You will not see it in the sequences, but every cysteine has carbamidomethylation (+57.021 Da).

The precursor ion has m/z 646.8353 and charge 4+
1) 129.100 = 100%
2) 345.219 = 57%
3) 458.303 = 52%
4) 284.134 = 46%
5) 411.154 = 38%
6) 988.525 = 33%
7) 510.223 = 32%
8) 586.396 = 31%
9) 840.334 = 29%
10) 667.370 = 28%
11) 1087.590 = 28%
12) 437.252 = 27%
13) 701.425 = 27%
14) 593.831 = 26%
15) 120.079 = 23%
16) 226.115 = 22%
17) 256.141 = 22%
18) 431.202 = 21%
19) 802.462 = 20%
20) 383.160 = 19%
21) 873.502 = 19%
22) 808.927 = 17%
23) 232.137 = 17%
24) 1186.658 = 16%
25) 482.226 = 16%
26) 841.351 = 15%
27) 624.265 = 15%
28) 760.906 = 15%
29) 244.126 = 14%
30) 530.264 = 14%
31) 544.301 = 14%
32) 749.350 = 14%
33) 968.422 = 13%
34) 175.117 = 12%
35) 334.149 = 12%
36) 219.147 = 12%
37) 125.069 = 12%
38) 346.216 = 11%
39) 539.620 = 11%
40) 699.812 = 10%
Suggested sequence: ASDHVNTDKPWFVVDATDKILGR (confidence 0.99)
PTMs: none | Explained intensity: 79% | Source protein: Large ribosomal subunit protein uL13c (RPL13, Q9SYL9) | Measured neutral mass: 2583.312 Da
Peak identities: 120.079 Imm-F, 175.117 y(1), 232.137 y(2), 244.126 DK internal, 256.141 PW-28 internal, 284.134 PW internal, 334.149 WF internal, 345.219 y(3), 383.160 a(4), 411.154 b(4), 431.202 PWF internal, 437.252 y(8)^2+, 458.303 y(4), 482.226 a(5), 510.223 b(5), 539.620 y(14)^3+, 544.301 y(10)^2+, 586.396 y(5), 593.831 y(11)^2+, 624.265 b(6), 667.370 y(12)^2+, 699.812 b(12)^2+, 701.425 y(6), 749.350 b(13)^2+, 802.462 y(7), 808.927 y(14)^2+, 840.334 b(8), 873.502 y(8), 968.422 b(9), 988.525 y(9), 1087.590 y(10), 1186.658 y(11)

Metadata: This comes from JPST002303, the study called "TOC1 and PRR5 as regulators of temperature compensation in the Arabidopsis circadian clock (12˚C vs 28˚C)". Species sampled: Arabidopsis thaliana. Protein cleavage by trypsin. MS2 spectra: HCD, acquired on Orbitrap Exploris 480.